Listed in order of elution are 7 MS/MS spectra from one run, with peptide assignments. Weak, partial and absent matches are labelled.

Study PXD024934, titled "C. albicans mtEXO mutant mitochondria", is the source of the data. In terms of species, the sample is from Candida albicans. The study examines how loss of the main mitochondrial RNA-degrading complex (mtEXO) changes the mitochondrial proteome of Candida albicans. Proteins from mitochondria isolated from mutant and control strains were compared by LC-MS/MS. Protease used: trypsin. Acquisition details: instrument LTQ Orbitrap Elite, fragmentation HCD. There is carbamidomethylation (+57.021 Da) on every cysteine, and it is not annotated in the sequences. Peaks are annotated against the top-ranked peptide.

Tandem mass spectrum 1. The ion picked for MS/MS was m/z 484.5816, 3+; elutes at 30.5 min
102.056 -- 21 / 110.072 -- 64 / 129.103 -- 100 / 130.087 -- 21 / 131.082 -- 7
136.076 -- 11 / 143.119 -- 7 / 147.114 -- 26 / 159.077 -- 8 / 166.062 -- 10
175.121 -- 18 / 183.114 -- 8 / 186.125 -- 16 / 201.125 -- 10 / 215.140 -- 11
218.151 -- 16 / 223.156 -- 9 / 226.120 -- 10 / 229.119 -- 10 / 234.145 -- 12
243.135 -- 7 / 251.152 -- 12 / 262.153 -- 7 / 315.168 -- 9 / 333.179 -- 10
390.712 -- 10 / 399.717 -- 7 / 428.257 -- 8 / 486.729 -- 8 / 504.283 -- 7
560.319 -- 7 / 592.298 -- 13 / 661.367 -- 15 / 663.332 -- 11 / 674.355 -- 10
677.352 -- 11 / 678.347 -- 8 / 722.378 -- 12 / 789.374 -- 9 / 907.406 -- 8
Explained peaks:
129.103  y1-H2O
147.114  y1
130.087  y1-NH3
218.151  y2
677.352  y7
333.179  y3
201.125  y2-NH3
315.168  y3-H2O
Top candidate: TTKDDTISASVDAK, probability 90%
PTMs: none | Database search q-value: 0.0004

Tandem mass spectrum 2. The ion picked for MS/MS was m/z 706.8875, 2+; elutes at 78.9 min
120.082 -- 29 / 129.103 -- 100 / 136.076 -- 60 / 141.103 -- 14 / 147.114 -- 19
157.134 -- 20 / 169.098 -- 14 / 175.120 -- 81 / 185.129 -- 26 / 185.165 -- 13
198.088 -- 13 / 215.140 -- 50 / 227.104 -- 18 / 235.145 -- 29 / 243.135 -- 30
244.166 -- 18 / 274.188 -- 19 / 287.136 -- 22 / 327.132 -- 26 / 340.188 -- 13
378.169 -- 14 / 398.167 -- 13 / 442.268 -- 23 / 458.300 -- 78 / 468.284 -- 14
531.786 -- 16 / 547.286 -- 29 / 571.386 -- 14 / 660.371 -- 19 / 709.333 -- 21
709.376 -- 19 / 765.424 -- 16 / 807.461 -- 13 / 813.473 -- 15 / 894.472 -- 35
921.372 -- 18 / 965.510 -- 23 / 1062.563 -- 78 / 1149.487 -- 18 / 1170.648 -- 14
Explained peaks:
129.103  y1-H2O
458.300  y4
215.140  a2
243.135  b2
147.114  y1
1170.648  y11
571.386  y5
Top candidate: IEGGNEEIIPTIK, probability 90%
PTMs: none | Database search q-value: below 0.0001

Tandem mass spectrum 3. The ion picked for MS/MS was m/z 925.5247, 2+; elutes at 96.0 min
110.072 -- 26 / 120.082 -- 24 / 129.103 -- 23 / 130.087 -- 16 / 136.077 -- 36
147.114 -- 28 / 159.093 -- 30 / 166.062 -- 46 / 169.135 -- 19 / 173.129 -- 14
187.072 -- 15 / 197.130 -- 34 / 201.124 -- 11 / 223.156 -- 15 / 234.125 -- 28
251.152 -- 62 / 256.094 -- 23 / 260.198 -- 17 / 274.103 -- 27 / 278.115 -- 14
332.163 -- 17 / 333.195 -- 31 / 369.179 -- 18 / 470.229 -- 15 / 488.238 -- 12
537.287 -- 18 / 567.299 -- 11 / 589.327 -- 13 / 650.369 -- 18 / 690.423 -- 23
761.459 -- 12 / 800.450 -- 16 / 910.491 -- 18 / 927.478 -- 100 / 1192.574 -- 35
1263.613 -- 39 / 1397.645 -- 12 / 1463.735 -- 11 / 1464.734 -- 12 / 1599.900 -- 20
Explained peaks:
251.152  b2
136.077  imm Y
147.114  y1
110.072  imm H
690.423  y6
129.103  y1-H2O
1599.900  y14
332.163  APY internal
260.198  y2
800.450  y14^2
130.087  y1-NH3
223.156  a2
761.459  y7
Top candidate: IHPVIQQCLAPYAVLK, probability 90%
PTMs: only the fixed ones | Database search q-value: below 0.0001

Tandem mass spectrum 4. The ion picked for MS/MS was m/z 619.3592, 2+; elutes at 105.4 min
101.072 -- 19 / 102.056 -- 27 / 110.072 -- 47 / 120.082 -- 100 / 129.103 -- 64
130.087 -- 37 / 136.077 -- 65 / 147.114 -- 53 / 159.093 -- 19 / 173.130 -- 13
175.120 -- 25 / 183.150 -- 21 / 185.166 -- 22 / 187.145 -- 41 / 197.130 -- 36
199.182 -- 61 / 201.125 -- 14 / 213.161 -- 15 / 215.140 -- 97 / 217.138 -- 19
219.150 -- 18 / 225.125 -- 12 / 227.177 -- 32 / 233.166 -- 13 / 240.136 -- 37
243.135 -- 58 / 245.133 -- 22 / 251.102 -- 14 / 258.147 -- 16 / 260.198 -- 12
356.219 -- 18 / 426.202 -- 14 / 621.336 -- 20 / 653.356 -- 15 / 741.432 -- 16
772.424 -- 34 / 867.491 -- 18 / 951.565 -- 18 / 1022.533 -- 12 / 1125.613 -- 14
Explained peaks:
136.077  imm Y
129.103  y1-H2O
147.114  y1
240.136  b3-H2O
130.087  y1-NH3
102.056  imm E
867.491  y7
258.147  b3
653.356  y5
Top candidate: GTVLTIYELTK, probability 90%
PTMs: none | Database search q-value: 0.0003

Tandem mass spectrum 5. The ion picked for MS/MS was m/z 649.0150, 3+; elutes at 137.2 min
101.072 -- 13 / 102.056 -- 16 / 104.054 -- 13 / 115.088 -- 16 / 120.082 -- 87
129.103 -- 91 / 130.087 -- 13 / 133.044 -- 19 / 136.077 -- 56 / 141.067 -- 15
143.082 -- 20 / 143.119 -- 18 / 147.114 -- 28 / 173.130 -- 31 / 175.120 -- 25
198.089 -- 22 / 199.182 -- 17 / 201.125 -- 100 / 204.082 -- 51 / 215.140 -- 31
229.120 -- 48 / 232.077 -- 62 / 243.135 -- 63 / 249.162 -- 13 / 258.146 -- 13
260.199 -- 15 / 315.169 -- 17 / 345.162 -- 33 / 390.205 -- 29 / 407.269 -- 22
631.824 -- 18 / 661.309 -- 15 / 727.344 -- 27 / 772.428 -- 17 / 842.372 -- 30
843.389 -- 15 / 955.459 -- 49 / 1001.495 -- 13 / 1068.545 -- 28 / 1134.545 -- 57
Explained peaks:
201.125  a2
120.082  imm F
1134.545  y9
229.120  b2
175.120  y1
631.824  y10^2
102.056  imm E
101.072  imm Q
104.054  imm M
Top candidate: DLLELVKPNMDLNQFR, probability 90%
PTMs: none | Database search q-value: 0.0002

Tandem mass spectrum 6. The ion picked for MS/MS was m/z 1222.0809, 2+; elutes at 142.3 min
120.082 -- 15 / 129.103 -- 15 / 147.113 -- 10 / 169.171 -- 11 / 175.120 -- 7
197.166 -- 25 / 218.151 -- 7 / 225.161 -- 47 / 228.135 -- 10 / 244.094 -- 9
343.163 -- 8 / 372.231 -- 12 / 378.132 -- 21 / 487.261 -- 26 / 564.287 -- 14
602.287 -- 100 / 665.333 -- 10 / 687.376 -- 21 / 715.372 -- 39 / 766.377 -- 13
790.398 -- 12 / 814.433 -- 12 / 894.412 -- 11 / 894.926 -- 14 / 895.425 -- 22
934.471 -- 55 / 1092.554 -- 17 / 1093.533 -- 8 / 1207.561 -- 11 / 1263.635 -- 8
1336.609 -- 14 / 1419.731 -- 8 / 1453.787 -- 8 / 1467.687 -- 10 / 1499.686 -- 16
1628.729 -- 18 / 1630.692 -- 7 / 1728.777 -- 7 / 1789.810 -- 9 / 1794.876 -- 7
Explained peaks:
120.082  imm F
790.398  y6
244.094  b2
1419.731  y13
1263.635  y11
343.163  b3
175.120  y1
Top candidate: NEVMNCYLGVTGTTLPQWGFR, probability 90%
PTMs: only the fixed ones | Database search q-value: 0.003

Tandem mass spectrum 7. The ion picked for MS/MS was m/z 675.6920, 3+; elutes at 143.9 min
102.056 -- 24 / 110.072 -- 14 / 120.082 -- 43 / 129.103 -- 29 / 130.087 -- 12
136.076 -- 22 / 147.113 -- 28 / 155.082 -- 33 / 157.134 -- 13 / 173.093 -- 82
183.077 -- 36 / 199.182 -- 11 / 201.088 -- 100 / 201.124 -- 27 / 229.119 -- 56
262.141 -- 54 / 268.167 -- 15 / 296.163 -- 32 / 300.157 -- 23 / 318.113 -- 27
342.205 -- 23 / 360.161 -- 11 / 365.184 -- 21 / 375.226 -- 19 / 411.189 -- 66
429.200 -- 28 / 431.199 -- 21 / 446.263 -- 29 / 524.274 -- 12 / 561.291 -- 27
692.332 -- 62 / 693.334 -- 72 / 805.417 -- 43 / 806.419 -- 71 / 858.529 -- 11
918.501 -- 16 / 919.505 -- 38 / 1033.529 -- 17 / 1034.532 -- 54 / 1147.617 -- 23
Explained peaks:
173.093  y3-H2O^2
262.141  y2
120.082  imm F
129.103  y1-H2O
147.113  y1
102.056  imm E
136.076  imm Y
268.167  b6-NH3^2
130.087  y1-NH3
Top candidate: VLKPGGVFGVYEWVMTDK, probability 60%